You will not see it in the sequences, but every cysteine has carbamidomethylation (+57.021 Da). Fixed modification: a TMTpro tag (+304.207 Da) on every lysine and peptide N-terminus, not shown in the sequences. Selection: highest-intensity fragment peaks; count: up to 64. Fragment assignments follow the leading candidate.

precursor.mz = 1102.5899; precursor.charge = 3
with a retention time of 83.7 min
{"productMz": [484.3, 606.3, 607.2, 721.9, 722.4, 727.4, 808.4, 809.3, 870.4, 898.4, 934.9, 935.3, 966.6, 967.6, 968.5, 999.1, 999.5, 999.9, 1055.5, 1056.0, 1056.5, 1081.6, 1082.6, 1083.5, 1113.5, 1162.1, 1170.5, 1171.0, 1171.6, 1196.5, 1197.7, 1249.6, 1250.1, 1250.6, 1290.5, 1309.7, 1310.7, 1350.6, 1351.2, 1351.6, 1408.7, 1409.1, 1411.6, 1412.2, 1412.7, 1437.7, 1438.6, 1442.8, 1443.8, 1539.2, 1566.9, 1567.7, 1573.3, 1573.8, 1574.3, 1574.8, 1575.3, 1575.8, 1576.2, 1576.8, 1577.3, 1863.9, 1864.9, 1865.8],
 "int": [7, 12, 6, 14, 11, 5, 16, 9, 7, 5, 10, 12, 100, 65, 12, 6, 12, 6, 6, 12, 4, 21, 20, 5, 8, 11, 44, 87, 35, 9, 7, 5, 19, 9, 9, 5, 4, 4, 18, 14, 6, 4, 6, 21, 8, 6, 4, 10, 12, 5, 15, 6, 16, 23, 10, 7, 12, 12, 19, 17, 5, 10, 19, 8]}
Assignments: 484.3: y4; 727.4: y7 +SGV; 966.6: y10 +PAA; 1081.6: y11 +D; 1196.5: y12 +D; 1309.7: y13 +L; 1437.7: y14 +Q; 1566.9: y15 +E; 1863.9: y18 +PSL; 1250.1: y21++ +TTK; 1351.2: y23++ +SD; 606.3: b2 +WD; 808.4: b4 +SD; 1442.8: b7 +TTK; 721.9: b7++; 870.4: b10++ +PSL; 935.3: b11++ +E; 999.5: b12++ +Q; 1056.0: b13++ +L; 1113.5: b14++ +D; 1171.0: b15++ +D; 1290.5: b18++ +PAA; 1412.2: b21++ +SGV; 1162.1: b15-NH3++ or b15-H2O++; 607.2: b2 13C; 809.3: b4 13C; 967.6: y10 13C; 1197.7: y12 13C; 1310.7: y13 13C; 1438.6: y14 13C; 1567.7: y15 13C
Top candidate: WDSDTTKPSLEQLDDPAASGVPVLR
Match confidence: very high, 99%
PTMs: only the fixed ones; Cleavages seen: 11 of 24; Species: Streptomyces formicae

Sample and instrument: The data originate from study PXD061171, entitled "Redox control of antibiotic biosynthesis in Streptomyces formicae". Sample source (organism): Streptomyces formicae. Sample conditions: material: whole-cell biomass; medium: SFM agar; time: 5 days growth. The peptides result from digestion with trypsin. The fragmentation method was CID, and the measurements were made on Orbitrap Eclipse. Fragment tolerance: 0.5 m/z.